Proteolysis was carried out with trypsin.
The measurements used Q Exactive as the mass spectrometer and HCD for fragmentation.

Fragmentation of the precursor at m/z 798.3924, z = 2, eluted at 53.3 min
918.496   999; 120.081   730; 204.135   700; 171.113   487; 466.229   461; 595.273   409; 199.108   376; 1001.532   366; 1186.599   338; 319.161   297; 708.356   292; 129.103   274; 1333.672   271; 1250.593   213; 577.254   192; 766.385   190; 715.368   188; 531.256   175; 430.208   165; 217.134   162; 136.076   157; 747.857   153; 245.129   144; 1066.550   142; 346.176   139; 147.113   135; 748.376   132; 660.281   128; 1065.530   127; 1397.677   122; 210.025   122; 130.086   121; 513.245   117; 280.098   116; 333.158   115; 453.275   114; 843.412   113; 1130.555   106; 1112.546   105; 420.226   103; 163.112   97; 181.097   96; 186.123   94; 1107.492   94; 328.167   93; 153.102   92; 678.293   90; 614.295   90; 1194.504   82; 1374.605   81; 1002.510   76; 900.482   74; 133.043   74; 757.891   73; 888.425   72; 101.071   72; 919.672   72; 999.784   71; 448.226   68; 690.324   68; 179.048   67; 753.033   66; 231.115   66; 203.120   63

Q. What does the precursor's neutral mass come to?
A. 1594.770 Da, i.e. (m/z − 1.00728) × 2.

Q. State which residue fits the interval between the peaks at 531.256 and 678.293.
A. The step is 147.037; methionine (M) with oxidation has residue mass 147.035 and matches it.

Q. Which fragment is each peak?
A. immonium Q 101.071; immonium F 120.081; y1-H2O 129.103; y1-NH3 130.086; y1 147.113; a2 171.113; b2-H2O 181.097; y2-H2O 186.123; b2 199.108; y2 204.135; int(PF-CO) 217.134; int(PF) 245.129; y3 319.161; b3-H2O 328.167; int(FGQ) 333.158; b3 346.176; int(PFGQ) 430.208; y4 466.229; b5-H2O 513.245; b5 531.256; y5 595.273; b6-CH4SO 614.295; b6-H2O 660.281; b6 678.293; y6 708.356; int(PLLEFD) 715.368; b8 888.425; y8-H2O 900.482; y8 918.496; y9-CH4SO 1001.532; y9 1065.530; b10-CH4SO 1066.550; b10-H2O 1112.546; b10 1130.555; y12-CH4SO 1333.672; y12 1397.677

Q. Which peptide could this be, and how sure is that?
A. {"TPFGQM[Oxidation]PLLEFDGK": "firm"}

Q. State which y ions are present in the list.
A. y1, y2, y3, y4, y5, y6, y8, y9 and y12.